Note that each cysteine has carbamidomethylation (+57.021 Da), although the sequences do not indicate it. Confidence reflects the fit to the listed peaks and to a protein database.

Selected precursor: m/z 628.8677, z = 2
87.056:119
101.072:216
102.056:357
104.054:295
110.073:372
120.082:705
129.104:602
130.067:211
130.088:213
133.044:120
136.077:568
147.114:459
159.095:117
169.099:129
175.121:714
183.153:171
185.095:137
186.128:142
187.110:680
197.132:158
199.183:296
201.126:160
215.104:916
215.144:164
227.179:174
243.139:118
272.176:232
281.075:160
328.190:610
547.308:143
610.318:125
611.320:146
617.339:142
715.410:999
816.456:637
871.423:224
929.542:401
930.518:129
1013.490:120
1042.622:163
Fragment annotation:
* 129.104 = y1-18
* 130.088 = y1-17
* 147.114 = y1
* 169.099 = int PA
* 187.110 = a2
* 199.183 = int LL-28
* 215.104 = b2
* 227.179 = int LL
* 328.190 = b3
* 547.308 = y5
* 715.410 = y7
* 816.456 = y8
* 929.542 = y9
* 1042.622 = y10
Proposed peptides:
1. DVLLTPATDALK	0.99
Explained intensity: 51%; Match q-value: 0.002; Organism: Homo sapiens; Measured neutral mass: 1255.721 Da; Specificity: one end was not made by the enzyme; Residues the ladder does not order: D1-V2, P6-A7, T8-L11

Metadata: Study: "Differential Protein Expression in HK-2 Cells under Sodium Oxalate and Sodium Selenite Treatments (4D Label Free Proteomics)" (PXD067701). Sample origin: Homo sapiens. Recorded for this sample: strain: HK-2; material: cells; treatment: sodium oxalate. The proteins were cleaved with trypsin. Acquisition: HCD on Q Exactive.